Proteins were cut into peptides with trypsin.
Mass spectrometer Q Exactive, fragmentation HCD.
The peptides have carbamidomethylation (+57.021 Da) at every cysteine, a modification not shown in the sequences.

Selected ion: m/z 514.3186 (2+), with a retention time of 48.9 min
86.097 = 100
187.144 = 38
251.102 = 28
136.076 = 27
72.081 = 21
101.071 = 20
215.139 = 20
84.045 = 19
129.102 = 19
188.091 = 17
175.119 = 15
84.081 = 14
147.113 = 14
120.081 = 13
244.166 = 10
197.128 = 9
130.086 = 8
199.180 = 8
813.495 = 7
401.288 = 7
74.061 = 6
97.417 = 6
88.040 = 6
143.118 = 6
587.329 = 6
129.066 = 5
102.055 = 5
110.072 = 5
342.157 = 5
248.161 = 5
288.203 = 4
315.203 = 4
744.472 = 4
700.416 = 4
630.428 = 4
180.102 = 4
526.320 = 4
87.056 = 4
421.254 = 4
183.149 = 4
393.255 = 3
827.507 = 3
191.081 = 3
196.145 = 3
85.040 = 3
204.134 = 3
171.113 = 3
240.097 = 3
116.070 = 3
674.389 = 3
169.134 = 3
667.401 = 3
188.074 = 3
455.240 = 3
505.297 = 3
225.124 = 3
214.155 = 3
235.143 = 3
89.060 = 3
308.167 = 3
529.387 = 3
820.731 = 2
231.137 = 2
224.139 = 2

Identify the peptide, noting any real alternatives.
1. TLLLGHFVK - strong, 95%

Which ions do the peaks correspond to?
imm(L/I) 86.097, a2 187.144, imm(V) 72.081, b2 215.139, y1-H2O 129.102, imm(K-NH3) 84.081, y1 147.113, imm(F) 120.081, b2-H2O 197.128, y1-NH3 130.086, y7 813.495, a1 74.061, int LG-CO 143.118, y5 587.329, imm(H) 110.072, int GHF 342.157, y6 700.416, int LLGH 421.254, y3 393.255, int LG 171.113, int LGHF 455.240

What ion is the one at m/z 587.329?
The signal at m/z 587.329 is annotated y5: the last 5 residues (GHFVK), charge 1+.

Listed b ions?
b2.